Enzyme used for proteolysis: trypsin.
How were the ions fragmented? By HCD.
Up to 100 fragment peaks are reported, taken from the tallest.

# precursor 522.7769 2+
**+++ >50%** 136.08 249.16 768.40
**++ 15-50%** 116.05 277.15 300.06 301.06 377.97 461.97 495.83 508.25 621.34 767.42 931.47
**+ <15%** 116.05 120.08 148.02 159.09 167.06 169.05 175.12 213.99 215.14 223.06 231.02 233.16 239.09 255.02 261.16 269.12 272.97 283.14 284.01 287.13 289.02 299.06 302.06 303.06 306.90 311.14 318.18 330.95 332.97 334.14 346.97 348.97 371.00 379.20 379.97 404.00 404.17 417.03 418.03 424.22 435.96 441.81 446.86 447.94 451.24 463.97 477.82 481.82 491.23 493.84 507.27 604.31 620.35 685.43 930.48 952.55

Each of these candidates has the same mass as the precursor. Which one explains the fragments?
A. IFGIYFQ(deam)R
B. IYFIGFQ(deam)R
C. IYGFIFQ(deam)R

Answer: B (IYFIGFQ(deam)R). Series b and y, matched ions: 5 for A, 8 for B and 5 for C.

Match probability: 0.99
Peak labels:
120.08,F immonium
136.08,Y immonium
175.12,y1+
233.16,int. FI-CO
249.16,a2+
261.16,int. FI
277.15,b2+
283.14,int. YF-CO
287.13,y2-NH3+
311.14,int. YF
318.18,int. FIG
334.14,int. GFQ(deam)
424.22,b3+
451.24,y3+
491.23,y4-NH3+
508.25,y4+
604.31,y5-NH3+
621.34,y5+
768.40,y6+
931.47,y7+